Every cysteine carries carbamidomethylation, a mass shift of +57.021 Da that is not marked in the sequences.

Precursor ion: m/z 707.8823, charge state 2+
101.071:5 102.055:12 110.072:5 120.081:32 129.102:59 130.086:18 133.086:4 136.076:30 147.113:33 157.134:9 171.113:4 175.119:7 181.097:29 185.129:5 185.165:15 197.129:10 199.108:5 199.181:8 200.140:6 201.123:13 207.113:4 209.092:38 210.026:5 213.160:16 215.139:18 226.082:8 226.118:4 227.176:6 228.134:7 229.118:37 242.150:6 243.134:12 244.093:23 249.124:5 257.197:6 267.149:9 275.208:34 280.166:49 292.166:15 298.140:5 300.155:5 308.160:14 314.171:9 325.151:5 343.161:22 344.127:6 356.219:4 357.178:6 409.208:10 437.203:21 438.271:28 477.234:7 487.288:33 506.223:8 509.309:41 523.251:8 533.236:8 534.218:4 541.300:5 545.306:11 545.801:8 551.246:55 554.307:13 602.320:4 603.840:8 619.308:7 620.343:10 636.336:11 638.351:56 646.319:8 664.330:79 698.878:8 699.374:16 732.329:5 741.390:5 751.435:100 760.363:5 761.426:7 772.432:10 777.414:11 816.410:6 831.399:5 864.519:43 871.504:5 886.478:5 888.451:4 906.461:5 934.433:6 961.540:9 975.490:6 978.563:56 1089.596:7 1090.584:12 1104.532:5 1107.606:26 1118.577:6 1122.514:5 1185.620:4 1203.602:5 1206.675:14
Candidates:
- [Gln->pyro-Glu]-QPVENIIEAYKK (near certain)
Modified residues: cyclisation to pyroglutamate on the N-terminus
Chemical formula: C65H103N15O20
Bonds covered: 10 of 11
Protein: Methionine synthase (metH, Q55786)
Location: 762-773
Observed mass: 1413.750 Da
What each peak is: 101.07 Imm-Q, 102.06 Imm-E, 129.10 y1-H2O+, 130.09 y1-NH3+, 136.08 Imm-Y, 147.11 y1+, 181.10 a2+, 197.13 PV internal, 199.18 II-CO internal, 200.14 NI-CO internal, 201.12 VE-CO internal, 209.09 b2+, 215.14 IE-CO internal, 226.08 EN-H2O internal, 227.18 II internal, 228.13 NI internal, 229.12 VE internal, 243.13 IE internal, 244.09 EN internal, 257.20 y2-H2O+, 275.21 y2+, 280.17 a3+, 292.17 YK internal, 308.16 b3+, 314.17 IEA internal, 325.15 VEN-H2O internal, 343.16 VEN internal, 356.22 IIE internal, 357.18 ENI internal, 409.21 a4+, 437.20 b4+, 438.27 y3+, 477.23 IEAY internal, 509.31 y4+, 523.25 a5+, 533.24 b5-H2O+, 534.22 b5-NH3+, 545.31 y9-H2O++, 551.25 b5+, 554.31 y9++, 603.84 y10++, 620.34 y5-H2O+, 636.34 a6+, 638.35 y5+, 646.32 b6-H2O+, 664.33 b6+, 698.88 parent-H2O++, 699.37 parent-NH3++, 751.44 y6+, 777.41 b7+, 864.52 y7+, 888.45 b8-H2O+, 906.46 b8+, 961.54 y8-NH3+, 978.56 y8+, 1089.60 y9-H2O+, 1090.58 y9-NH3+, 1107.61 y9+, 1206.68 y10+

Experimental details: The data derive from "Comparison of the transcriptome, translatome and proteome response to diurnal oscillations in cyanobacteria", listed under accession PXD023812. Organism: Synechocystis sp. PCC 6803 substr. GT-I. Sample details: strain: PCC 6803 substrain GT-I; material: cells; medium: BG-11; setting: turbidostat photobioreactor, artificial day-night light regime, 7% CO2. Enzyme used for proteolysis: trypsin. MS instrument: Q Exactive HF | fragmentation: HCD.